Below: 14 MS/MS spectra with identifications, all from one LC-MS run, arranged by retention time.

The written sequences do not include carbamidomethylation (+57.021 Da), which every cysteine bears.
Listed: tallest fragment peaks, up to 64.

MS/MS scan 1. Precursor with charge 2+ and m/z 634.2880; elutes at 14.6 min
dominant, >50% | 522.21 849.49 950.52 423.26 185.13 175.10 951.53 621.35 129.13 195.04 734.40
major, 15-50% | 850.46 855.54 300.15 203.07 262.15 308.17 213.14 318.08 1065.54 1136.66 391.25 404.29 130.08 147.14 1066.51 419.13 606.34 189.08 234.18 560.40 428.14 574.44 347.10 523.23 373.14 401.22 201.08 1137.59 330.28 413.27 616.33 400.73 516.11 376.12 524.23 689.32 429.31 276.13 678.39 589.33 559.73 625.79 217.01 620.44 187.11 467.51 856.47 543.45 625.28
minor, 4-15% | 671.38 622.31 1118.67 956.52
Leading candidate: MGETCDGLGLSK, probability 0.99
Source protein: Transcription initiation factor IIB (Nmar_0517, A9A200)
Stretches of unproven order: G7-L8, G9-L10
Matched peaks: 147.14 (y1), 234.18 (y2), 404.29 (y4), 574.44 (y6), 689.32 (y7), 849.49 (y8), 950.52 (y9), 1136.66 (y11), 189.08 (b2), 318.08 (b3), 419.13 (b4), 129.13 (y1-H2O), 330.28 (y3-NH3), 671.38 (y7-H2O), 300.15 (b3-H2O), 401.22 (b4-H2O), 391.25 (a4), 625.28 (parent-H2O²⁺), 850.46 (y8 isotope), 951.53 (y9 isotope), 1137.59 (y11 isotope)

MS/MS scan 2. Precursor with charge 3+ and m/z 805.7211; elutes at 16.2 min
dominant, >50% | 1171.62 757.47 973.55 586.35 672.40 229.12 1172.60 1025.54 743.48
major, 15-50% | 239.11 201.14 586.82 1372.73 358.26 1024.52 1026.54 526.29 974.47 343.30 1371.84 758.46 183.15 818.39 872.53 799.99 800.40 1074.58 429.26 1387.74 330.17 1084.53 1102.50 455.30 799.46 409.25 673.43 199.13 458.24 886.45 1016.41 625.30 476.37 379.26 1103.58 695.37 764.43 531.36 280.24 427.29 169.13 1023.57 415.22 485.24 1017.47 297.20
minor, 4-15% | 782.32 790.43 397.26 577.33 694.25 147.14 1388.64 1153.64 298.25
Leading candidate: VNDSSVSEPISEPTSEPTSEPVK, probability 0.90
Source protein: Fibronectin type III domain protein (Nmar_1047, A9A3L1)
Stretches of unproven order: V1-E8, P9-I10, S11-E12, P17-T18, S19-E20, P21-V22
Matched peaks: 147.14 (y1), 343.30 (y3), 280.24 (y5²⁺), 757.47 (y7), 379.26 (y7²⁺), 886.45 (y8), 973.55 (y9), 1074.58 (y10), 1171.62 (y11), 586.35 (y11²⁺), 1387.74 (y13), 694.25 (y13²⁺), 799.46 (y15²⁺), 818.39 (b8), 455.30 (y4-NH3), 1153.64 (y11-H2O), 577.33 (y11-H2O²⁺), 485.24 (b5-H2O), 800.40 (b8-H2O), 790.43 (a8 or y15-H2O²⁺), 758.46 (y7 isotope), 974.47 (y9 isotope), 1172.60 (y11 isotope), 1388.64 (y13 isotope)

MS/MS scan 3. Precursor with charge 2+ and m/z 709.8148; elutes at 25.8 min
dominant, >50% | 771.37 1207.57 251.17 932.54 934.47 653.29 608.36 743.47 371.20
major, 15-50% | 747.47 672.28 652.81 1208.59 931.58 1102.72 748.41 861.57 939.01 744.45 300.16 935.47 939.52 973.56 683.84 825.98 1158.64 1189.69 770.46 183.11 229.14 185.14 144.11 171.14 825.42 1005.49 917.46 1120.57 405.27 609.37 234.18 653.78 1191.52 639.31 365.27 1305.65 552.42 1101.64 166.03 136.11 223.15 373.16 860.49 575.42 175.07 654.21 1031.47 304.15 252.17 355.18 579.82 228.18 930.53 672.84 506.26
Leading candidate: INCNFMSFNGSK, probability 0.90
Source protein: Aminotransferase class V (Nmar_1763, A9A3V9)
Stretches of unproven order: N9-G10, S11-K12
Matched peaks: 234.18 (y2), 405.27 (y4), 552.42 (y5), 639.31 (y6), 770.46 (y7), 917.46 (y8), 1031.47 (y9), 1191.52 (y10), 1305.65 (y11), 653.29 (y11²⁺), 228.18 (b2), 371.20 (b3-NH3)

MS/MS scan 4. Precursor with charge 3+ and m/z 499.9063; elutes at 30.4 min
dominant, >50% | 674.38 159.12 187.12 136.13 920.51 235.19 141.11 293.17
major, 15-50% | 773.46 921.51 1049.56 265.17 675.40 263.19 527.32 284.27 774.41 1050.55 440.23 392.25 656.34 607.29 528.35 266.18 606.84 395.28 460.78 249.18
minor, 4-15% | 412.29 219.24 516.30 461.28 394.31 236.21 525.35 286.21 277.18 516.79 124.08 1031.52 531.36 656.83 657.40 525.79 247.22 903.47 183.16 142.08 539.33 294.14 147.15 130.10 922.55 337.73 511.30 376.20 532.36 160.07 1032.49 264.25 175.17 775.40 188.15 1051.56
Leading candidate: GEVYEFVFDQHK, probability 0.99
Source protein: Uncharacterized protein (Nmar_0045, A9A536)
Stretches of unproven order: G1-E2
Matched peaks: 147.15 (y1), 284.27 (y2), 412.29 (y3), 527.32 (y4), 674.38 (y5), 337.73 (y5²⁺), 773.46 (y6), 920.51 (y7), 460.78 (y7²⁺), 1049.56 (y8), 525.35 (y8²⁺), 606.84 (y9²⁺), 187.12 (b2), 286.21 (b3), 130.10 (y1-NH3), 394.31 (y3-H2O), 395.28 (y3-NH3), 903.47 (y7-NH3), 1031.52 (y8-H2O), 516.30 (y8-H2O²⁺), 159.12 (a2), 656.34 (y10²⁺ or y5-H2O), 136.13 (imm Y), 675.40 (y5 isotope), 774.41 (y6 isotope), 921.51 (y7 isotope), 1050.55 (y8 isotope)

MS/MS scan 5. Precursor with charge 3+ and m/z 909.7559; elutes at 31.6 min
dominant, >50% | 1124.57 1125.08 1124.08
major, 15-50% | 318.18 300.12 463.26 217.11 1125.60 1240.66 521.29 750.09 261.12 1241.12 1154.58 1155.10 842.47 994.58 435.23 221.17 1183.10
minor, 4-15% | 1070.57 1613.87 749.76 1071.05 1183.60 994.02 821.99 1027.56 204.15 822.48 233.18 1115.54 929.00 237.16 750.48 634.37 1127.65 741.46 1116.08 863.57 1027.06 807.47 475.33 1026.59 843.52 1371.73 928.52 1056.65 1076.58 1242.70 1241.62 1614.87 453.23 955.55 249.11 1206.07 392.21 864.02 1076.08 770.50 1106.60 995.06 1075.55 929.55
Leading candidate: TDTYPYMEINQEDATITHEATVGK, probability 0.99
Source protein: FeS assembly protein SufB (Nmar_0495, A9A1A5)
Stretches of unproven order: T1-D2, Y6-M7, T17-E19, A20-V22, G23-K24
Matched peaks: 204.15 (y2), 475.33 (y5), 842.47 (y8), 955.55 (y9), 1056.65 (y10), 1127.65 (y11), 1242.70 (y12), 1371.73 (y13), 750.48 (y14²⁺), 1613.87 (y15), 807.47 (y15²⁺), 864.02 (y16²⁺), 928.52 (y17²⁺), 1075.55 (y19²⁺), 1124.08 (y20²⁺), 217.11 (b2), 318.18 (b3), 300.12 (b3-H2O), 463.26 (b4-H2O), 453.23 (a4), 741.46 (y7 or b6), 994.02 (y18²⁺ or b17²⁺), 843.52 (y8 isotope), 1614.87 (y15 isotope)

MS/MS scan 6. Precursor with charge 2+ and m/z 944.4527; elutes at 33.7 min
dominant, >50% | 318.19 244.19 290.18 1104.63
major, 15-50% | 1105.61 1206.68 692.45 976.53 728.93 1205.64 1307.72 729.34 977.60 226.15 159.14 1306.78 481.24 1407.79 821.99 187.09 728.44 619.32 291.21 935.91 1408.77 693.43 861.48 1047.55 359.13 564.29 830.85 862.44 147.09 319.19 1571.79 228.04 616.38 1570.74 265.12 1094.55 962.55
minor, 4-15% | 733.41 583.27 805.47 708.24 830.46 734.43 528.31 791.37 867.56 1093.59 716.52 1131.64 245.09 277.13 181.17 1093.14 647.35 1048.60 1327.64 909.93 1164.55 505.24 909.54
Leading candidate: MWYTTTGAGNIGYIDPK, probability 0.99
Source protein: Copper resistance D domain protein (Nmar_1652, A9A1N3)
Stretches of unproven order: M1-W2, G9-N10, G12-I14
Matched peaks: 147.09 (y1), 244.19 (y2), 359.13 (y3), 692.45 (y6), 805.47 (y7), 976.53 (y9), 1047.55 (y10), 1104.63 (y11), 1205.64 (y12), 1306.78 (y13), 1407.79 (y14), 1570.74 (y15), 318.19 (b2), 481.24 (b3), 226.15 (y2-H2O), 564.29 (b4-H2O), 290.18 (a2), 159.14 (imm W), 693.43 (y6 isotope), 1048.60 (y10 isotope), 1105.61 (y11 isotope), 1408.77 (y14 isotope), 1571.79 (y15 isotope)

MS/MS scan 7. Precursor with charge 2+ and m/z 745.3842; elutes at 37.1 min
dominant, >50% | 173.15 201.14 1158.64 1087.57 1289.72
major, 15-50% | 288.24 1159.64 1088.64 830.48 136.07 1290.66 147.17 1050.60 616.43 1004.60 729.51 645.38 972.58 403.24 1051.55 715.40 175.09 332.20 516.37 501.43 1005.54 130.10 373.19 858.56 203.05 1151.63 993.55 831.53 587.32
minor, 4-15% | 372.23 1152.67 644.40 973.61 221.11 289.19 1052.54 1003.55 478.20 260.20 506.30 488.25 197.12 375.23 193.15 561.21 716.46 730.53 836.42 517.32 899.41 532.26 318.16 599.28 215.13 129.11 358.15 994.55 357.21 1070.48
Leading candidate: SIMADNEIDQLIK, probability 0.99
Source protein: precorrin-2 dehydrogenase (Nmar_0511, A9A1Z4)
Stretches of unproven order: S1-I2
Matched peaks: 147.17 (y1), 260.20 (y2), 373.19 (y3), 501.43 (y4), 616.43 (y5), 729.51 (y6), 858.56 (y7), 972.58 (y8), 1087.57 (y9), 1158.64 (y10), 1289.72 (y11), 645.38 (y11²⁺), 201.14 (b2), 332.20 (b3), 403.24 (b4), 129.11 (y1-H2O), 130.10 (y1-NH3), 173.15 (a2), 375.23 (a4), 730.53 (y6 isotope), 973.61 (y8 isotope), 1088.64 (y9 isotope), 1159.64 (y10 isotope), 1290.66 (y11 isotope)

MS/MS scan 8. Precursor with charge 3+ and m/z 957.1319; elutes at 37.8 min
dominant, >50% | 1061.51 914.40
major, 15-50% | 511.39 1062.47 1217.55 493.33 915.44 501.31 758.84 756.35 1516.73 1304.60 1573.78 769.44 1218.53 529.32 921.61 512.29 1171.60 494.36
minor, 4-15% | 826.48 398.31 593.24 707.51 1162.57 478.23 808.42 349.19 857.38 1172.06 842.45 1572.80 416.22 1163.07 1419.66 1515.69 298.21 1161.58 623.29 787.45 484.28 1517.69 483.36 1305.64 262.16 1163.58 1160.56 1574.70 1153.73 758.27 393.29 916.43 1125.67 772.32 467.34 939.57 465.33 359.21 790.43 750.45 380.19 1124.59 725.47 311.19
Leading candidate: LGTGSIPVTITEQGPNSGVFGTYDESDK, probability 0.99
Source protein: Uncharacterized protein (Nmar_1547, A9A4Y9)
Stretches of unproven order: L1-S5, P7-V8, T11-Q13, P15-N16, D27-K28
Matched peaks: 262.16 (y2), 349.19 (y3), 478.23 (y4), 593.24 (y5), 756.35 (y6), 857.38 (y7), 914.40 (y8), 1061.51 (y9), 1160.56 (y10), 1217.55 (y11), 1304.60 (y12), 1515.69 (y14), 758.27 (y14²⁺), 1572.80 (y15), 416.22 (b5), 529.32 (b6), 725.47 (b8), 826.48 (b9), 939.57 (b10), 311.19 (b4-H2O), 398.31 (b5-H2O), 511.39 (b6-H2O), 707.51 (b8-H2O), 808.42 (b9-H2O), 921.61 (b10-H2O), 501.31 (a6), 512.29 (b6-H2O isotope), 1062.47 (y9 isotope), 1218.53 (y11 isotope), 1305.64 (y12 isotope)

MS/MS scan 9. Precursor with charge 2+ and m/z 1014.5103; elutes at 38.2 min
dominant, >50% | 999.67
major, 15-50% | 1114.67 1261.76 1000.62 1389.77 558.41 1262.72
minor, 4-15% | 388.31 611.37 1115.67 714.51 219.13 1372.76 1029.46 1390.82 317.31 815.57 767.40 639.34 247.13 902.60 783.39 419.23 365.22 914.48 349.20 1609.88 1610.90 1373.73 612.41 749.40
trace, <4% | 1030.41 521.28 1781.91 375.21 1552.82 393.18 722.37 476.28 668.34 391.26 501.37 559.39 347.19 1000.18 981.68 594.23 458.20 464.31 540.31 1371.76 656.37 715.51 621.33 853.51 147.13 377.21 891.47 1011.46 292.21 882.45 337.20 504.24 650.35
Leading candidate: FVGDGYQFDPSTGVGIAGLK, probability 0.99
Source protein: 4Fe-4S ferredoxin iron-sulfur binding domain protein (Nmar_0281, A9A349)
Stretches of unproven order: F1-V2, G3-D4, G13-V14, G18-L19
Matched peaks: 147.13 (y1), 317.31 (y3), 388.31 (y4), 501.37 (y5), 558.41 (y6), 714.51 (y8), 815.57 (y9), 902.60 (y10), 999.67 (y11), 1114.67 (y12), 1261.76 (y13), 1389.77 (y14), 1552.82 (y15), 1609.88 (y16), 1781.91 (y18), 891.47 (y18²⁺), 247.13 (b2), 419.23 (b4), 476.28 (b5), 639.34 (b6), 767.40 (b7), 914.48 (b8), 1029.46 (b9), 981.68 (y11-H2O), 1372.76 (y14-NH3), 882.45 (y18-H2O²⁺), 458.20 (b5-H2O), 621.33 (b6-H2O), 749.40 (b7-H2O), 1011.46 (b9-H2O), 219.13 (a2), 391.26 (a4), 611.37 (a6), 559.39 (y6 isotope), 715.51 (y8 isotope), 1030.41 (b9 isotope), 1115.67 (y12 isotope), 1262.72 (y13 isotope), 1373.73 (y14-NH3 isotope), 1390.82 (y14 isotope), 1610.90 (y16 isotope)

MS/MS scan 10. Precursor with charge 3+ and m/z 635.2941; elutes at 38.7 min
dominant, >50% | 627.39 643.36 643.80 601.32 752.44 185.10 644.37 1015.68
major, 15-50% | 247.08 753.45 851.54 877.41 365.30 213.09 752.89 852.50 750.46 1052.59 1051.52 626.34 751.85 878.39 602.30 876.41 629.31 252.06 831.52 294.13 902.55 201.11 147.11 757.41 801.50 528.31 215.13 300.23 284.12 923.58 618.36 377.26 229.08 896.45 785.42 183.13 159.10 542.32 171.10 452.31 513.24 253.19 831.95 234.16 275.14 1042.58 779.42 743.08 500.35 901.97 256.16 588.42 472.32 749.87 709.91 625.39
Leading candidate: QYDPDPFYVNHFFSK, probability 0.90
Source protein: Uncharacterized protein (Nmar_1593, A9A611)
Stretches of unproven order: Q1-D5, P6-V9, N10-H11
Matched peaks: 147.11 (y1), 234.16 (y2), 528.31 (y4), 779.42 (y6), 643.36 (y10²⁺), 275.14 (b2-NH3), 629.31 (parent-H2O³⁺)

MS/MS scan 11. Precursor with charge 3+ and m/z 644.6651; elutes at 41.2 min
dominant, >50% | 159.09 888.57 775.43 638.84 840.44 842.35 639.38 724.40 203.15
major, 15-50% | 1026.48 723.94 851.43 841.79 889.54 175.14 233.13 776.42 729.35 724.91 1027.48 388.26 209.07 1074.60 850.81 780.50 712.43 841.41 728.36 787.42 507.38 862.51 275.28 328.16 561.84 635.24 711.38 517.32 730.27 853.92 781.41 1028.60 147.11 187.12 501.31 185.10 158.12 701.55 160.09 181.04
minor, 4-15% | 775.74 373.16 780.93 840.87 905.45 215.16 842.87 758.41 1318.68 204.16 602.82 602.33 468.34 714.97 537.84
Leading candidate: QPFLGADEWIEEEIKK, probability 0.99
Source protein: DNA-directed RNA polymerase subunit Rpo7 (rpo7, A9A1F2)
Stretches of unproven order: Q1-P2, G5-A6
Matched peaks: 147.11 (y1), 275.28 (y2), 388.26 (y3), 517.32 (y4), 775.43 (y6), 888.57 (y7), 1074.60 (y8), 537.84 (y8²⁺), 1318.68 (y10), 723.94 (y12²⁺), 780.50 (y13²⁺), 853.92 (y14²⁺), 373.16 (b3), 729.35 (b7), 758.41 (y6-NH3), 714.97 (y12-H2O²⁺), 209.07 (b2-NH3), 468.34 (b4-H2O), 711.38 (b7-H2O), 712.43 (b7-NH3), 840.44 (b8-H2O), 1026.48 (b9-H2O), 602.33 (y9²⁺ or y15³⁺), 638.84 (parent-H2O³⁺), 159.09 (imm W), 730.27 (b7 isotope), 889.54 (y7 isotope), 1027.48 (b9-H2O isotope)

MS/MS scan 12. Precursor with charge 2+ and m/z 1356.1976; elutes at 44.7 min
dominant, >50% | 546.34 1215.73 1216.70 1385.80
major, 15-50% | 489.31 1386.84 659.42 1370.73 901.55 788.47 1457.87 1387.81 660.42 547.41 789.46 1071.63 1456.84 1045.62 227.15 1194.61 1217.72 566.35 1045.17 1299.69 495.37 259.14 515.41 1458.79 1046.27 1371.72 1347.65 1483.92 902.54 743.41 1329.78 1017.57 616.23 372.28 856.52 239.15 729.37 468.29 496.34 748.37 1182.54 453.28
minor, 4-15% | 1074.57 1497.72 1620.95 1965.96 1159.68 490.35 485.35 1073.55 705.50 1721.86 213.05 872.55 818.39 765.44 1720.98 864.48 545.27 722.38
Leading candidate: ALGTGLAYDETYAGIGSGIIELGPSTGK, probability 0.90
Source protein: Peptidase (Nmar_1648, A9A1M9)
Stretches of unproven order: A1-E10, T11-Y12, G14-I15, G16-S17, G18-I19, P24-K28
Matched peaks: 489.31 (y5), 546.34 (y6), 659.42 (y7), 788.47 (y8), 901.55 (y9), 1071.63 (y11), 1215.73 (y13), 1385.80 (y15), 1456.84 (y16), 1720.98 (y18), 495.37 (b6-H2O), 566.35 (b7-H2O), 729.37 (b8-H2O), 1074.57 (b11-H2O), 372.28 (a5), 485.35 (a6), 490.35 (y5 isotope), 547.41 (y6 isotope), 902.54 (y9 isotope), 1216.70 (y13 isotope), 1386.84 (y15 isotope), 1721.86 (y18 isotope)

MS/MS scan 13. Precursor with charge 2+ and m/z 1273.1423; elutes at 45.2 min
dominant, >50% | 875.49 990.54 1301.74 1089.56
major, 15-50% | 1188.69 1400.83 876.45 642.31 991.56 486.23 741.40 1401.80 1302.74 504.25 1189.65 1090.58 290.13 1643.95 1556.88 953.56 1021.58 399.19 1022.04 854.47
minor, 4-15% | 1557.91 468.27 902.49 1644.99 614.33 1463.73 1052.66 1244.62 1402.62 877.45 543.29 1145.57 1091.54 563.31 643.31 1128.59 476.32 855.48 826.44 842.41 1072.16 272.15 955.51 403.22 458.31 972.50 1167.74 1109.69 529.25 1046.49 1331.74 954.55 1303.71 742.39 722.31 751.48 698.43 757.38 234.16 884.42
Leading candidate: SSDLTPDWSGVVLVVDPTNSEISK, probability 0.99
Source protein: Transcription elongation factor Spt4 (spt4, A9A1F3)
Stretches of unproven order: S1-D3, P6-W8, P17-N19, E21-I22, S23-K24
Matched peaks: 234.16 (y2), 476.32 (y4), 563.31 (y5), 875.49 (y8), 990.54 (y9), 1089.56 (y10), 1188.69 (y11), 1301.74 (y12), 1400.83 (y13), 1556.88 (y15), 1643.95 (y16), 1021.58 (y19²⁺), 1072.16 (y20²⁺), 1128.59 (y21²⁺), 290.13 (b3), 403.22 (b4), 504.25 (b5), 902.49 (b8), 1046.49 (b10), 1145.57 (b11), 1244.62 (b12), 458.31 (y4-H2O), 972.50 (y9-H2O), 272.15 (b3-H2O), 486.23 (b5-H2O), 698.43 (b7-H2O), 884.42 (b8-H2O), 876.45 (y8 isotope), 991.56 (y9 isotope), 1090.58 (y10 isotope), 1189.65 (y11 isotope), 1302.74 (y12 isotope), 1401.80 (y13 isotope), 1557.91 (y15 isotope), 1644.99 (y16 isotope)

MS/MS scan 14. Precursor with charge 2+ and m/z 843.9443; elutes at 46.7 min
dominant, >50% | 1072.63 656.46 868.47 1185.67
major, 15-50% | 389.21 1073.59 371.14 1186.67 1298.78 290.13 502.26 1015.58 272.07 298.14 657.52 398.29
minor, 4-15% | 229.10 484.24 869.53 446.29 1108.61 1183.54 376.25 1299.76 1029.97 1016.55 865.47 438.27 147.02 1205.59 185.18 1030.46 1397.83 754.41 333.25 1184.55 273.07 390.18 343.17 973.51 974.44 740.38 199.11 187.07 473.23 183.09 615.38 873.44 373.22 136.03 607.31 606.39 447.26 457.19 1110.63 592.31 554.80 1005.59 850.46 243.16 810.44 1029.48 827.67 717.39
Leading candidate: ECVILGFPDPILGEK, probability 0.99
Source protein: AMP-dependent synthetase and ligase (Nmar_0141, A9A1S0)
Stretches of unproven order: E1-C2, P8-D9, P10-I11, G13-E14
Matched peaks: 147.02 (y1), 333.25 (y3), 446.29 (y4), 656.46 (y6), 868.47 (y8), 1015.58 (y9), 1072.63 (y10), 1185.67 (y11), 1298.78 (y12), 1397.83 (y13), 290.13 (b2), 389.21 (b3), 502.26 (b4), 615.38 (b5), 754.41 (y7-NH3), 850.46 (y8-H2O), 272.07 (b2-H2O), 371.14 (b3-H2O), 484.24 (b4-H2O), 1110.63 (b10-H2O), 390.18 (b3 isotope), 657.52 (y6 isotope), 869.53 (y8 isotope), 1016.55 (y9 isotope), 1073.59 (y10 isotope), 1186.67 (y11 isotope), 1299.76 (y12 isotope)

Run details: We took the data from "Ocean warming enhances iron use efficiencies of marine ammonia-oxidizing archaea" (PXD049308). Origin (species): Nitrosopumilus maritimus SCM1. Mid-exponential cells; proteins extracted by modified bead-beating method, trypsin digested; LC-MS/MS on Dionex nanoLC coupled to Thermo Orbitrap Fusion. Proteins were digested with trypsin. For these measurements the instrument was Orbitrap Fusion. Low-resolution MS/MS; allow 0.5 m/z on fragment masses.